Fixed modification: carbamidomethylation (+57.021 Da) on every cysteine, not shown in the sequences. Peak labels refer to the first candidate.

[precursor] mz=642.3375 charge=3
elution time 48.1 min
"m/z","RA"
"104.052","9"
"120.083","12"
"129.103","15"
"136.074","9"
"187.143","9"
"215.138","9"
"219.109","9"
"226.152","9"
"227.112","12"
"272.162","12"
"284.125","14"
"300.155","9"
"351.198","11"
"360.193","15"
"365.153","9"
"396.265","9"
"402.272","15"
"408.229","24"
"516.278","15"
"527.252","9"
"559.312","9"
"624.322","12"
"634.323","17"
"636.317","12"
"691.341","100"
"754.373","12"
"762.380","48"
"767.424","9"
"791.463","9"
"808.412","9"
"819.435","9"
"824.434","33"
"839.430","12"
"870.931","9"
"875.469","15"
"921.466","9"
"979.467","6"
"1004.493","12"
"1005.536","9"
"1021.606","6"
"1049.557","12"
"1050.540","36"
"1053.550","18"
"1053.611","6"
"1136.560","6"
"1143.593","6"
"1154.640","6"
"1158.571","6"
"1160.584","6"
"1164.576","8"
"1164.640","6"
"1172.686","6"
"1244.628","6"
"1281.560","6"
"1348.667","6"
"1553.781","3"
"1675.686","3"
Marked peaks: 120.083 = imm(F) | 129.103 = y1-18 | 284.125 = int(EGP) | 300.155 = int(IEG) | 351.198 = y3 | 396.265 = b4 | 408.229 = y4 | 634.323 = y6 | 691.341 = y7 | 762.380 = y8 | 767.424 = b7 | 875.469 = y9 | 1004.493 = y10 | 1050.540 = b10 | 1158.571 = y12
Peptide: APKVEIEGPEIAGPEGGFK, 99%
Modified residues: none
Monoisotopic mass: 1923.9942 Da
Backbone bonds with an ion: 9 of 18
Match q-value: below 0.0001
Measured neutral mass: 1923.991 Da
Stretches of unproven order: A1-V4, E5-E7, G8-P9, P14-E15, G17-K19

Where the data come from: Taxon: Cyprinus carpio. Conditions of this sample: material: skin mucus; treatment: Ichthyophthirius multifiliis exposure by cohabitation; time: 1 day post-exposure; group: exposed 1 day. The digesting enzyme was trypsin. Mass spectrometer: TripleTOF 5600.